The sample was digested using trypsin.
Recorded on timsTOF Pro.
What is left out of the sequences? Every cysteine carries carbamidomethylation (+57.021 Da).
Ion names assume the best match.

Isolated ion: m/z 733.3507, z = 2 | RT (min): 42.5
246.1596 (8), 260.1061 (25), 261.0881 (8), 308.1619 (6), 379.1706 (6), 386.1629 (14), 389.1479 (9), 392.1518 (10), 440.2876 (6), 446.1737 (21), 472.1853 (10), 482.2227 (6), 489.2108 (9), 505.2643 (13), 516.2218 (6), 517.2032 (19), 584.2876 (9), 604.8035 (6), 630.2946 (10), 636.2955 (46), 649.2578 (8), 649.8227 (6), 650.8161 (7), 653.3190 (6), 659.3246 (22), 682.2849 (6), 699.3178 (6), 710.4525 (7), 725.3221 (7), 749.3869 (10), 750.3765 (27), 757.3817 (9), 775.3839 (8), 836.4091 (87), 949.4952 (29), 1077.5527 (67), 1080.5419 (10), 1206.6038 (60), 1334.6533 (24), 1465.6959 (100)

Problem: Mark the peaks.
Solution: 246.16 [y2], 505.26 [y4], 636.30 [y5], 749.39 [y6], 836.41 [y7], 949.50 [y8], 1077.55 [y10], 1206.60 [y11], 1334.65 [y12], 260.11 [b2], 389.15 [b3], 446.17 [b4], 517.20 [b5], 630.29 [b6], 659.32 [y12-NH3^2], 699.32 [b7-H2O], 489.21 [a5], 1465.70 [prec]

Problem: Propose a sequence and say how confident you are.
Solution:
* MQEGALSLMQMAR: 99%

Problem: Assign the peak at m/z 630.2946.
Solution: m/z 630.2946 corresponds to b6, i.e. the first 6 residues (MQEGAL), charge 1+.

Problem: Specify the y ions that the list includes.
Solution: y2, y4, y5, y6, y7, y8, y10, y11 and y12.

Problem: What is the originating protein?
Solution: Acetyl-coenzyme A carboxylase carboxyl transferase subunit beta (accD, B8H660), residues 188 to 200.

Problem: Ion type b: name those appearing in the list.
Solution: b2, b3, b4, b5 and b6.